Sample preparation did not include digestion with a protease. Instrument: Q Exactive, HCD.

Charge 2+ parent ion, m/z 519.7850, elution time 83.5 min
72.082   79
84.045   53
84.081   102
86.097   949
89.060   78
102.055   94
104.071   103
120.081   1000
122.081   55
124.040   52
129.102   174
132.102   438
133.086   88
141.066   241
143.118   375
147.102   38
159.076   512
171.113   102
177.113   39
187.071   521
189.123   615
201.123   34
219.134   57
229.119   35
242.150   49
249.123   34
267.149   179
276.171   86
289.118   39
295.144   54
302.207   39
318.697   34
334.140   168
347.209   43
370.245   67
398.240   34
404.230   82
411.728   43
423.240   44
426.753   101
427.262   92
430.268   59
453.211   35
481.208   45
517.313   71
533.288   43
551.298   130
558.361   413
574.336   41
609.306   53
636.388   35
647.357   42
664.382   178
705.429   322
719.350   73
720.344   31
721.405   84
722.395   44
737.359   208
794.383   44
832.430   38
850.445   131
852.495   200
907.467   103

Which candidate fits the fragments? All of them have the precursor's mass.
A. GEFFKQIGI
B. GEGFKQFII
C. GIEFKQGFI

A
The b and y ions that match come to 15 for A, 7 for B and 3 for C.

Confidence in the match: 99%
Fragment assignments:
y1+	132.102
y2+	189.123
y3+	302.207
y4+	430.268
y5+	558.361
y6+	705.429
y7+	852.495
y7++	426.753
b2+	187.071
b3+	334.140
b4+	481.208
b5+	609.306
b6+	737.359
b7+	850.445
b8+	907.467
y2-H2O+	171.113
b6-H2O+	719.350
b7-H2O+	832.430
a2+	159.076
a4+	453.211
int. QI	242.150
int. FF-CO	267.149
int. FK	276.171
int. FF	295.144
int. KQI	370.245
int. FKQ	404.230
int. FFK	423.240
int. FKQI	517.313
int. FFKQ	551.298
imm(E-H2O)	84.045
imm(K-NH3)	84.081
imm(L/I)	86.097
imm(E)	102.055
imm(F)	120.081